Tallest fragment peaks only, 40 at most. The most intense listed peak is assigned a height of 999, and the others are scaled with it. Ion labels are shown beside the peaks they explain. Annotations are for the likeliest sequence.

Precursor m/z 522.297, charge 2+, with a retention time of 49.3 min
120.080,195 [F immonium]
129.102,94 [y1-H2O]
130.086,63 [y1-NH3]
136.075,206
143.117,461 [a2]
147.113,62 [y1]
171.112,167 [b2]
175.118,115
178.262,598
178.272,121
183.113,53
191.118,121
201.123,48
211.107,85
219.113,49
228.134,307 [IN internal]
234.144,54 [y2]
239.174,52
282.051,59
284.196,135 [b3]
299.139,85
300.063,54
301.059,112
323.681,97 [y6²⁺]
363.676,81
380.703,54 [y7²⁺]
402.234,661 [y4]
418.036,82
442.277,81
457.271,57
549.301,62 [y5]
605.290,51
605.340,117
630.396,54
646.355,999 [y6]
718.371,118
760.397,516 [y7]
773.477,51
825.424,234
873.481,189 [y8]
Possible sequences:
- GIINPFPASK (0.99)
Formula: C49H78N12O13
Cleavages seen: 7 of 9
Protein match: Kinesin-like protein KIF21A (KIF21A, A0A2I3N9H1)
Observed mass: 1042.579 Da
Stretches of unproven order: G1-I2, P7-A8

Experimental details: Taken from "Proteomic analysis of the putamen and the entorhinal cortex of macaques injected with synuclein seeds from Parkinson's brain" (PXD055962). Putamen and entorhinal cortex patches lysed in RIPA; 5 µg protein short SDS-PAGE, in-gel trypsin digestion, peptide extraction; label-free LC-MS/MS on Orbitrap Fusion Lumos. Sample details: organism: Papio (baboon). Proteins were digested with trypsin. Precursors were fragmented using HCD; instrument: Orbitrap Fusion Lumos.